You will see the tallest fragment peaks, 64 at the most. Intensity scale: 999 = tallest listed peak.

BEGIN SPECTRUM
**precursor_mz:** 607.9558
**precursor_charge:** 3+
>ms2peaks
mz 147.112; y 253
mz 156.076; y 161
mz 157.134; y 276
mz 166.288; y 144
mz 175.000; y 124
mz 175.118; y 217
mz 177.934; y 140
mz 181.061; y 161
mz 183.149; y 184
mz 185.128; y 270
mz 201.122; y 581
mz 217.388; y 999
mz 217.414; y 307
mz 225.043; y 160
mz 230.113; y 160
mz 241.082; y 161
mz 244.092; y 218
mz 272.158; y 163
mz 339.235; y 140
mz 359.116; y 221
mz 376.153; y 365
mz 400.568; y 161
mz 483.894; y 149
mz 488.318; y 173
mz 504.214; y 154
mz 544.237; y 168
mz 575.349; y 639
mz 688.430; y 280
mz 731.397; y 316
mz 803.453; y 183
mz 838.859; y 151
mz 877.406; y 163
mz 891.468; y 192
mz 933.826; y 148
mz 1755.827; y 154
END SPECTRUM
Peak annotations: {"175.118": "y1", "376.153": "b3", "488.318": "y4", "504.214": "b4", "575.349": "y5", "688.430": "y6", "803.453": "y7"}
Peptide: M(ox)EVQEQEEDISSLIR
Match probability: 0.99
Elemental formula: C74H124N20O31S
Precursor error: -0.3 ppm
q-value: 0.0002
Protein match: DNA-dependent protein kinase catalytic subunit (PRKDC, P78527)
Location: 3218-3232
Protein's organism: Homo sapiens
Stretches of unproven order: M1-V3, E5-E8, S12-I14

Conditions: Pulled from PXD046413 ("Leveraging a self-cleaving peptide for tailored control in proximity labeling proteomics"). The sample was obtained from Homo sapiens. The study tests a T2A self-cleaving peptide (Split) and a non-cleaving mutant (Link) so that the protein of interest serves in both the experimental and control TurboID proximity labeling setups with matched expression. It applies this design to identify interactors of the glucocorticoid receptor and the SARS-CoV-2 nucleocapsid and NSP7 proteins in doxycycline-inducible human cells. Proteolysis: trypsin. MS instrument: Q Exactive HF. Note that fragments of known charge are reported as if singly charged.